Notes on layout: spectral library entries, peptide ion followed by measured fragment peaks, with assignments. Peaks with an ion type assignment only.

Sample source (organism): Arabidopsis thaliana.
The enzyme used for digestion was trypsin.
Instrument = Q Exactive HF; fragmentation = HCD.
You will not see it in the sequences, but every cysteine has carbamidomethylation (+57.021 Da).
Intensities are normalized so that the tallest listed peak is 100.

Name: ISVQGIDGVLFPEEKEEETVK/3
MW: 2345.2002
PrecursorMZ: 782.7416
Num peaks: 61
101.071 14 imm. Q
120.081 21 imm. F
129.102 9 y1-H2O
130.086 5 y1-NH3
147.113 15 y1
159.113 19 int(SV-CO)
173.129 36 a2
183.113 17 b2-H2O
186.087 6 int(QG)
187.108 16 int(SV)
201.123 59 b2
227.102 5 int(PE)
228.134 45 int(VQ)
233.164 6 int(LF-CO)
246.182 7 y2
261.160 4 int(LF)
270.181 7 int(GVL)
272.124 23 int(DGV)
282.181 65 b3-H2O
285.156 10 int(VQG)
299.172 11 int(QGI)
300.194 9 b3
315.166 21 int(SVQ)
343.161 4 int(GIDG)
347.229 9 y3
372.188 10 int(SVQG)
385.208 17 int(IDGV)
428.250 15 b4
457.276 6 a5
467.260 11 b5-H2O
476.274 6 y4
485.272 11 b5
487.250 4 y8-H2O 2+
600.298 4 y10-H2O 2+
605.310 5 y5
609.298 56 y10 2+
682.833 28 y11 2+
716.035 4 y19 3+
716.367 6 y19 3+ iso1
734.360 7 y6
739.374 24 y12 2+
788.905 6 y13 2+
817.421 33 y14 2+
862.447 8 y7
869.477 6 b9
874.934 45 y15 2+
931.473 14 y16 2+
950.980 6 y17-H2O 2+
959.989 93 y17 2+
991.489 8 y8
1015.005 9 y18-H2O 2+
1015.503 49 y18-NH3 2+
1024.015 31 y18 2+
1073.550 18 y19 2+
1108.562 5 y20-NH3 2+
1117.070 25 y20 2+
1120.538 6 y9
1199.576 5 y10-H2O
1217.590 100 y10
1364.659 36 y11
1477.747 22 y12
ID confidence: near certain

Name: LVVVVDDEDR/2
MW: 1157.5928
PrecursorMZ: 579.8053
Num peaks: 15
102.055 15 imm. E
171.149 41 int(VV-CO)
175.119 40 y1
185.165 98 a2
199.144 22 int(VV)
213.160 100 b2
290.147 6 y2
312.229 42 b3
419.187 18 y3
534.215 8 y4
649.246 32 y5
748.310 87 y6
847.380 75 y7
946.450 82 y8
1045.518 9 y9
ID confidence: near certain

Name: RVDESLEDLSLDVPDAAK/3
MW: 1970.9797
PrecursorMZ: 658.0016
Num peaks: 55
102.055 10 imm. E
120.081 19 b2-NH3 2+
129.102 6 y1-H2O
130.086 4 y1-NH3
147.113 8 y1
200.139 1 y2-H2O
201.123 25 y2-NH3
213.087 4 int(PD)
217.082 2 int(ES)
218.150 6 y2
227.066 9 int(DE-H2O)
229.118 9 int(DL)
245.076 16 int(DE)
284.124 13 int(PDA)
289.187 14 y3
298.140 11 int(DLS-H2O)
312.155 2 int(DVP)
316.150 17 int(DLS)
341.679 4 b6-H2O 2+
350.685 2 b6 2+
355.161 11 int(PDAA)
358.162 7 int(LED)
371.203 8 b3
404.212 1 y4
415.208 9 b7 2+
427.181 4 int(DVPD)
445.191 2 int(DESL)
463.716 3 b8-H2O 2+
472.719 8 b8 2+
483.255 5 y5-H2O
500.245 9 b4
501.267 85 y5
529.262 3 b9 2+
563.771 7 b10-H2O 2+
569.265 13 b5-H2O
572.777 11 b10 2+
587.278 22 b5
600.336 34 y6
672.371 5 a6
677.832 2 b12-H2O 2+
682.350 5 b6-H2O
700.363 40 b6
715.362 80 y7
811.397 1 b7-H2O
828.448 31 y8
897.466 4 y9-H2O
915.478 46 y9
926.419 5 b8-H2O
944.432 100 b8
1028.559 4 y10
1057.516 15 b9
1126.539 25 b10-H2O
1143.592 3 y11
1144.551 13 b10
1372.653 5 b12
ID confidence: near certain